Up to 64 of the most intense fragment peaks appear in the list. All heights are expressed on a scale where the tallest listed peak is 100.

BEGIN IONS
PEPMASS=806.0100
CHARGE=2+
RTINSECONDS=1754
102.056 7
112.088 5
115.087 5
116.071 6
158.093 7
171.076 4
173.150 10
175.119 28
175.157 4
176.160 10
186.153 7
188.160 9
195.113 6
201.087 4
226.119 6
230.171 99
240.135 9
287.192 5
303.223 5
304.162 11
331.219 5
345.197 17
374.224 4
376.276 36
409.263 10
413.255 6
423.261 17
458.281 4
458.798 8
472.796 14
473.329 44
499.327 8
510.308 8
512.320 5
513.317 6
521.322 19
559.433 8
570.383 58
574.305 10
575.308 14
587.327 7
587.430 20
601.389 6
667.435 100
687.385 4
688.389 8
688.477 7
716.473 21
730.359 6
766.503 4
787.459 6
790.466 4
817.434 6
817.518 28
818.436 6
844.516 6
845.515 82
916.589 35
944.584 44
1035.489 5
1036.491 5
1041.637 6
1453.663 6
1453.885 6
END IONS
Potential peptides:
#1 (+229.16)-K(+229.16)EEVPPPK(+229.16) - 99%
Mods: a TMT 6/10/11-plex tag on the N-terminus, a TMT 6/10/11-plex tag on K1 and a TMT 6/10/11-plex tag on K8 | Formula: C66[13C]12H130N13[15N]3O19 | Calculated mass: 1610.0012 Da | Matched intensity: 66% | Bond coverage: 7 of 7 | Protein: Titin (Ttn, A2ASS6) | Position in protein: 10304-10311
Peak labels:
ion	m/z
imm E	102.056
internal-PP	195.113
cleaved tag	230.171
y1	376.276
b4^2+	472.796
y2	473.329
b5-H2O^2+	512.320
b5^2+	521.322
a1	559.433
y3	570.383
b1	587.430
y4	667.435
a2	688.477
b2	716.473
y5	766.503
a3	817.518
b3	845.515
a4	916.589
b4	944.584
b5	1041.637

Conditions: Origin (species): Mus musculus. Peptides were produced with trypsin as the protease. Tandem mass spectra were obtained on Q Exactive HF.